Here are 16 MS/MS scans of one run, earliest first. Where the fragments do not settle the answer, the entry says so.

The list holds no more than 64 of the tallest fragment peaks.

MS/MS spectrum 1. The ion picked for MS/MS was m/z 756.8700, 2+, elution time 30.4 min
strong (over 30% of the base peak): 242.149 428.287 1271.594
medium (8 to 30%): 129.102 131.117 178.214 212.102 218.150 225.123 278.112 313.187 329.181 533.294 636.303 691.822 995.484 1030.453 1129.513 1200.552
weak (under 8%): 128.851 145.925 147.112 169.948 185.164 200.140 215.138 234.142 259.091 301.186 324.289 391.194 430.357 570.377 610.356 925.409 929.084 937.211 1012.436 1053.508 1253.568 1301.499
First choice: LQAAVD[Dehydrated]GPMDKKEE
Confidence: 20%
Other candidates: LQAAVDGPMD[Dehydrated]KKEE - 20%
Positional isomers that this scan does not fully resolve.
Precursor neutral mass: 1511.725 Da
Ions assigned for the leading candidate: y4 533.294 | y9 1030.453 | y10 1129.513 | y11 1200.552 | y12 1271.594 | y12^2+ 636.303 | b2 242.149 | b3 313.187 | y2-18 259.091 | y9-18 1012.436 | y12-18 1253.568 | y13-17^2+ 691.822 | b2-17 225.123

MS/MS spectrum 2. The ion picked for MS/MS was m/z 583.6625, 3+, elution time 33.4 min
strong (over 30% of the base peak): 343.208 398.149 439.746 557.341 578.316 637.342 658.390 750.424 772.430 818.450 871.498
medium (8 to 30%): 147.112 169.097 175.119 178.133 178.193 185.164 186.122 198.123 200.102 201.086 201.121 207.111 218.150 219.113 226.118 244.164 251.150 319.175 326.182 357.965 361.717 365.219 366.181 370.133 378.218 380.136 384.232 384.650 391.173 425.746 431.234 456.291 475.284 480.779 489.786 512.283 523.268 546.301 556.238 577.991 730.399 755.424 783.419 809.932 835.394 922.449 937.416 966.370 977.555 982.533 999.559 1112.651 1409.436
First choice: LGKSGH[Carbamidomethyl]LQVNTTLPAR
Confidence: 45%
Other candidates: LGK[Carbamidomethyl]SGHLQVNTTLPAR - 30%
Positional isomers that this scan does not fully resolve.
Precursor neutral mass: 1747.966 Da
Ions assigned for the leading candidate: y1 175.119 | y3 343.208 | y4 456.291 | y5 557.341 | y6 658.390 | y7 772.430 | y8 871.498 | y9 999.559 | y10 1112.651 | y15^2+ 818.450 | b6 637.342 | b6^2+ 319.175 | b7 750.424 | b8^2+ 439.746 | b9 977.555 | b10^2+ 546.301 | y3-17 326.182 | y9-17 982.533 | y15-17^2+ 809.932 | b8-17^2+ 431.234 | precursor-17^3+ 577.991 | int PA 169.097 | int GK 186.122

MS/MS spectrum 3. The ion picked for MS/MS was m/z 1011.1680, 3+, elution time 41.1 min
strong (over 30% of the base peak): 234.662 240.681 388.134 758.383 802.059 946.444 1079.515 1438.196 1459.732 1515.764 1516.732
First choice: unknown
Precursor neutral mass: 3030.482 Da

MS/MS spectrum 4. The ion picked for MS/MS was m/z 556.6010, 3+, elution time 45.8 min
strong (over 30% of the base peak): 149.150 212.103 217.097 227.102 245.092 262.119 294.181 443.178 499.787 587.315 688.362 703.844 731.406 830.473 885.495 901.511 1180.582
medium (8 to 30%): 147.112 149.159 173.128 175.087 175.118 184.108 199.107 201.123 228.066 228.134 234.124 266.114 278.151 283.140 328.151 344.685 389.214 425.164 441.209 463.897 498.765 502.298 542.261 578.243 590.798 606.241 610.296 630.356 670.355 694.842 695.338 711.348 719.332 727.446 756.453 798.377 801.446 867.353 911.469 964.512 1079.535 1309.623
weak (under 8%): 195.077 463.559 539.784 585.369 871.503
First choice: FNPETDYLTGTD[Dehydrated]GKK
Confidence: 60%
Other candidates: FNPETDYLTGT[Dehydrated]DGKK - 25%
Positional isomers that this scan does not fully resolve.
From protein: Aconitate hydratase, mitochondrial (ACO2, Q99798) | Position in protein: 507-521 | Precursor neutral mass: 1666.781 Da
Ions assigned for the leading candidate: y1 147.112 | y6 587.315 | y7 688.362 | y7^2+ 344.685 | y8 801.446 | y9 964.512 | y10 1079.535 | y11 1180.582 | y11^2+ 590.798 | y12 1309.623 | y13^2+ 703.844 | b2 262.119 | b7 867.353 | y7-18 670.355 | y13-18^2+ 694.842 | y13-17^2+ 695.338 | b2-17 245.092 | a2 234.124 | int D[Dehydrated]GK 283.140 | int PET 328.151 | int PETD 443.178 | int PETDY 606.241

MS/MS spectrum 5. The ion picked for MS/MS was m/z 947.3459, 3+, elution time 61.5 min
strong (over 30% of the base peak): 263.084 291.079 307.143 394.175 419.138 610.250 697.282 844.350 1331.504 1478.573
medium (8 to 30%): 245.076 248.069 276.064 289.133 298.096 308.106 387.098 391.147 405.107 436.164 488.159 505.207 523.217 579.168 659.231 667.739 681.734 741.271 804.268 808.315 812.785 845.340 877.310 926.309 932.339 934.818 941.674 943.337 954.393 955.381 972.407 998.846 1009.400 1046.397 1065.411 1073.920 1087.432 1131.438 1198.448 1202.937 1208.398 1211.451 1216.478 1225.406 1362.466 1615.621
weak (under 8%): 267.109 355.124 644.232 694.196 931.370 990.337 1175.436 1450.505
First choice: C[Pyro-carbamidomethyl]FQC[Carbamidomethyl]DENKC[Carbamidomethyl]HFDEDQFSSESC[Carbamidomethyl]K
Confidence: 75%
Other candidates: none found
Precursor neutral mass: 2839.016 Da
Ions assigned: y2 307.143 | y3 394.175 | y4 523.217 | y5 610.250 | y6 697.282 | y7 844.350 | y8 972.407 | y9 1087.432 | y10 1216.478 | y11 1331.504 | y12 1478.573 | y13 1615.621 | y13^2+ 808.315 | y16^2+ 1009.400 | y17^2+ 1073.920 | y18^2+ 1131.438 | y19^2+ 1211.451 | b2 291.079 | b3 419.138 | b4 579.168 | b5 694.196 | b9 1225.406 | b10 1362.466 | b10^2+ 681.734 | b12^2+ 812.785 | b13^2+ 877.310 | b14^2+ 934.818 | b15^2+ 998.846 | y2-18 289.133 | y4-18 505.207 | y8-18 954.393 | y8-17 955.381 | y17-17^2+ 1065.411 | y19-17^2+ 1202.937 | b12-17^2+ 804.268 | b14-17^2+ 926.309 | b15-17^2+ 990.337 | a2 263.084 | a3 391.147 | precursor-17^3+ 941.674 | int DE 245.076 | int SC[Carbamidomethyl] 248.069 | int C[Carbamidomethyl]D 276.064 | int C[Carbamidomethyl]H 298.096 | int C[Carbamidomethyl]DE-18 387.098 | int C[Carbamidomethyl]DE 405.107 | int FQC[Carbamidomethyl] 436.164 | int DEDQ 488.159

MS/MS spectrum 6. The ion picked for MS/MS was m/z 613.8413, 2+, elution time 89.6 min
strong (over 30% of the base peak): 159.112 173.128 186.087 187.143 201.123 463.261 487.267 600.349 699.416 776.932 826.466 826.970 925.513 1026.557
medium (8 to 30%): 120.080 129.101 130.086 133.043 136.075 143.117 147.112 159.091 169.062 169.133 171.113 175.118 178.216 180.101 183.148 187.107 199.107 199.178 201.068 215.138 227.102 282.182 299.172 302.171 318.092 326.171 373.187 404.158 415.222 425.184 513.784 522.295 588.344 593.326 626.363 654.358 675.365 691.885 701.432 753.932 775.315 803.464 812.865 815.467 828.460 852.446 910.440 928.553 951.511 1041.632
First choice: SITPEVLPGWK
Confidence: 99%
Other candidates: none found
Theoretical neutral mass: 1225.6707 Da | Intensity explained: 53% | Backbone bonds with an ion: 7 of 10 | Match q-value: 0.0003 | From protein: MICOS complex subunit MIC60 (IMMT, Q16891) | Position in protein: 375-385 | Precursor neutral mass: 1225.668 Da
Ions assigned: y1 147.112 | y4 487.267 | y5 600.349 | y6 699.416 | y7 828.460 | y8 925.513 | y8^2+ 463.261 | y9 1026.557 | y9^2+ 513.784 | b2 201.123 | b3 302.171 | y1-18 129.101 | y1-17 130.086 | y3-17 373.187 | a2 173.128 | int TP-28 171.113 | int IT-28 187.143 | int TP 199.107 | int IT 215.138 | int PE 227.102 | int PEV 326.171 | int PEVLPG 593.326 | Imm-W 159.091

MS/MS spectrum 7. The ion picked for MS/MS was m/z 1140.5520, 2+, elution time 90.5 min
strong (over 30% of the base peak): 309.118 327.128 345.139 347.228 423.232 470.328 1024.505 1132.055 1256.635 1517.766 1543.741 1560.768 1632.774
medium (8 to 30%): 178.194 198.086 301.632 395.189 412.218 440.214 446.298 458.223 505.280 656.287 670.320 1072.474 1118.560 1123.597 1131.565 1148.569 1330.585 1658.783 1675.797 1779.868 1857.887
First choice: ESQLFDPSDLQDTSNR[Deamidated]VTVK
Confidence: 90%
Other candidates: none found
Theoretical neutral mass: 2279.0917 Da | Intensity explained: 47% | Backbone bonds with an ion: 7 of 19 | From protein: LIM and calponin homology domains-containing protein 1 (LIMCH1, Q9UPQ0) | Position in protein: 96-115 | Precursor neutral mass: 2279.089 Da
Ions assigned: y3 347.228 | y4 446.298 | y10 1148.569 | y14 1560.768 | y15 1675.797 | b3 345.139 | b4 458.223 | y14-17 1543.741 | y15-17 1658.783 | b3-18 327.128 | b4-18 440.214 | precursor-18^2+ 1131.565 | precursor-17^2+ 1132.055 | int PSDLQD 656.287

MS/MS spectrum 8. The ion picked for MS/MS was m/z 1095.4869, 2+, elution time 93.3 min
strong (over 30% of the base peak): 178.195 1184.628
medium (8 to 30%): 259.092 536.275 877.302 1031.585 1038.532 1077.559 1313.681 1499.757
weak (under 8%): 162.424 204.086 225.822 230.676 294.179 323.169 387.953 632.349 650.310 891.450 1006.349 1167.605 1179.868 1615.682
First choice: EEMDGEWEPPVIQNPEYK
Confidence: 90%
Other candidates: none found
Theoretical neutral mass: 2188.9623 Da | Intensity explained: 61% | Backbone bonds with an ion: 7 of 17 | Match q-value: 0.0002 | From protein: Calreticulin (CALR, P27797) | Position in protein: 255-272 | Precursor neutral mass: 2188.959 Da
Ions assigned: y4 536.275 | y5 650.310 | y7 891.450 | y10 1184.628 | y11 1313.681 | y12 1499.757 | b2 259.092 | b7 877.302 | b8 1006.349 | y10-17 1167.605 | int PPV 294.179

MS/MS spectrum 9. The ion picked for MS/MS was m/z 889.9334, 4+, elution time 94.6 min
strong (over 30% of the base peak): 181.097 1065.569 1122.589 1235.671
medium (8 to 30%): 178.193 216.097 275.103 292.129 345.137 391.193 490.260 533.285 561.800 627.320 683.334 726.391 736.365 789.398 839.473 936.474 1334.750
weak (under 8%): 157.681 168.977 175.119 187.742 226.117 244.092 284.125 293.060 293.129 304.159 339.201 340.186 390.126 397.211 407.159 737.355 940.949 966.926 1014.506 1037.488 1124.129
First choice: YQDEDTPPQEHISPQITNEVIGPELVHVS[Formyl]EK
Confidence: 40%
Other candidates: none found
Precursor neutral mass: 3555.704 Da
Ions assigned: y3 391.193 | y4 490.260 | y5 627.320 | y6 726.391 | y7 839.473 | y9 1065.569 | y9^2+ 533.285 | y10 1122.589 | y10^2+ 561.800 | y11 1235.671 | y12 1334.750 | y14^2+ 789.398 | b2 292.129 | b3 407.159 | b2-17 275.103 | b3-17 390.126 | int GPE 284.125 | int IGPE 397.211

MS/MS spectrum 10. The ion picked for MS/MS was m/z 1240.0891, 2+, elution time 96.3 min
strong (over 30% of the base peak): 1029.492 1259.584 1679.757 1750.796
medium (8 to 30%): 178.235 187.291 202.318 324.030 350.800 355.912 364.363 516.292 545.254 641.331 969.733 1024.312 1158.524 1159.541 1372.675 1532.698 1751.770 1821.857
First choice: LASGETVAAFC[Carbamidomethyl]LTEPSSGSD[Dehydrated]AASIR
Confidence: 15%
Other candidates: LASGETVAAFC[Carbamidomethyl]LTEPS[Dehydrated]SGSDAASIR - 5%; LASGETVAAFC[Carbamidomethyl]LTEPSS[Dehydrated]GSDAASIR - 5%; LASGETVAAFC[Carbamidomethyl]LTEPSSGS[Dehydrated]DAASIR - 5%
Positional isomers that this scan does not fully resolve.
Precursor neutral mass: 2478.164 Da
Ions assigned for the leading candidate: y11 1029.492 | y12 1158.524 | y13 1259.584 | y14 1372.675 | y15 1532.698 | y16 1679.757 | y17 1750.796 | y18 1821.857

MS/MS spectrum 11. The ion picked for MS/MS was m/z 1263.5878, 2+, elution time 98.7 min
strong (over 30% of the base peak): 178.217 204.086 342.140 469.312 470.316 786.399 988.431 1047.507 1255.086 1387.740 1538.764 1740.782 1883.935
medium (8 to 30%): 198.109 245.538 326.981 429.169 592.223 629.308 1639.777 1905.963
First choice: [Formyl]-QGGASQSDKTPEELFHPLGADSQV
Confidence: 40%
Other candidates: none found
Precursor neutral mass: 2525.161 Da
Ions assigned: y8 786.399 | y15 1639.777 | b4 342.140 | b5 429.169 | b10 988.431 | b16 1740.782 | precursor-17^2+ 1255.086

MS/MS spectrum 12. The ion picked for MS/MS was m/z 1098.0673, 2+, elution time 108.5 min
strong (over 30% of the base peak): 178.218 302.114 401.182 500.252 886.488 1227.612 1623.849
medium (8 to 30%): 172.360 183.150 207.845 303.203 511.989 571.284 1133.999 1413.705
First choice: DWVVAPISVPEN[Deamidated]GKGPFPQR via the M+1 peak
Confidence: 85%
Other candidates: none found
Theoretical neutral mass: 2193.1219 Da | Intensity explained: 79% | Backbone bonds with an ion: 7 of 19 | From protein: Cadherin-3 (CDH3, P22223) | Position in protein: 108-127 | Precursor neutral mass: 2194.120 Da (M+1 peak)
Ions assigned: y8 886.488 | y11 1227.612 | y13 1413.705 | y15 1623.849 | b2 302.114 | b3 401.182 | b4 500.252 | b5 571.284

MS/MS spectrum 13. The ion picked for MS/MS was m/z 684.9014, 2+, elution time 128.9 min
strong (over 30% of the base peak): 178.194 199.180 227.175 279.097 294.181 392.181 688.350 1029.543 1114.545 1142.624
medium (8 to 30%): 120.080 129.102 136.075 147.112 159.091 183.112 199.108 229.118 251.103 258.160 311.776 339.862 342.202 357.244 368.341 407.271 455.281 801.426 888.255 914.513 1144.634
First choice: IILDLISES[Formyl]PIK
Confidence: 45%
Other candidates: IILDLIS[Formyl]ESPIK - 45%
Positional isomers that this scan does not fully resolve.
From protein: Heterogeneous nuclear ribonucleoprotein K (HNRNPK, P61978) | Position in protein: 208-219 | Precursor neutral mass: 1367.788 Da
Ions assigned for the leading candidate: y1 147.112 | y3 357.244 | y6 688.350 | y7 801.426 | y8 914.513 | y9 1029.543 | y10 1142.624 | b2 227.175 | b4 455.281 | y1-18 129.102 | a2 199.180 | int LD 229.118 | int ILD 342.202

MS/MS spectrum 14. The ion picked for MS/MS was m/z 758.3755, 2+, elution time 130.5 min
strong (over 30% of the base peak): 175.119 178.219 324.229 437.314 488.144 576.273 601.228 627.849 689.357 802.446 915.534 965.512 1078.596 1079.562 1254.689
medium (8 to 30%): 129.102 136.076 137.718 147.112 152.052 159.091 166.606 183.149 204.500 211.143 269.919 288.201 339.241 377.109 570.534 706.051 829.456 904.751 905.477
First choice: C[Carbamidomethyl]TDQ[Ammonia-loss]LLLLGQTDR
Confidence: 75%
Other candidates: none found
Precursor neutral mass: 1514.736 Da
Ions assigned: y1 175.119 | y5 576.273 | y6 689.357 | y7 802.446 | y8 915.534 | y11 1254.689 | y11^2+ 627.849 | b3 377.109 | b4 488.144 | b5 601.228

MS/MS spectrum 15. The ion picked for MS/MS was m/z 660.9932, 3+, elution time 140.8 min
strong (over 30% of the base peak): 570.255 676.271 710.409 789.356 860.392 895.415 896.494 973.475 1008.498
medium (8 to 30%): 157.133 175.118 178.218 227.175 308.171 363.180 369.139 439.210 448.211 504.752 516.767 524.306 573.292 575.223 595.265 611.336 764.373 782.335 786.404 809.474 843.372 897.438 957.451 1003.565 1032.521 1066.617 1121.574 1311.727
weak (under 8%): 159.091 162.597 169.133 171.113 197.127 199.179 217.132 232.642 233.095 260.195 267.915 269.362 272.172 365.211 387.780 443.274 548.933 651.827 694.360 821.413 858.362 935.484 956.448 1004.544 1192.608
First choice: VAHMMPDILLALTDD[Dehydrated]MGR
Confidence: 45%
Other candidates: VAHMMPDILLALTD[Dehydrated]DMGR - 45%
Positional isomers that this scan does not fully resolve.
From protein: Lecithin retinol acyltransferase (LRAT, O95237) | Position in protein: 70-87 | Precursor neutral mass: 1979.958 Da
Ions assigned for the leading candidate: y1 175.118 | y3 363.180 | y5 575.223 | y6 676.271 | y7 789.356 | y8 860.392 | y9 973.475 | b2 171.113 | b3 308.171 | b4 439.210 | b5 570.255 | b7 782.335 | b8 895.415 | b8^2+ 448.211 | b9 1008.498 | b9^2+ 504.752 | b10 1121.574 | b11 1192.608 | y8-17 843.372 | y9-17 956.448 | int IL-28 199.179 | int IL 227.175

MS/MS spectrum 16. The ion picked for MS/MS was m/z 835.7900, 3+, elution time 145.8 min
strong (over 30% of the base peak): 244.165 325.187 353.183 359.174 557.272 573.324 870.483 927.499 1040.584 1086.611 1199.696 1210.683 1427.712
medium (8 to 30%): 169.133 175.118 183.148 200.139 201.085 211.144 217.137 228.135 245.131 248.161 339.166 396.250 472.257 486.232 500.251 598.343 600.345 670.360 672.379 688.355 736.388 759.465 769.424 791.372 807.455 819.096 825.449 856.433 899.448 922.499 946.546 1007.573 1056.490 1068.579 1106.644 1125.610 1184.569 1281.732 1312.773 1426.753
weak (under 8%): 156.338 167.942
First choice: not identified
Precursor neutral mass: 2504.348 Da

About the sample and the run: The sample was prepared from Homo sapiens. Sample details: material: retinal pigment epithelium, organelle-enriched fraction; clinical group: no AMD (Minnesota Grading System stage 1). The protein sample was treated with trypsin for digestion. Recorded on Orbitrap Fusion Lumos.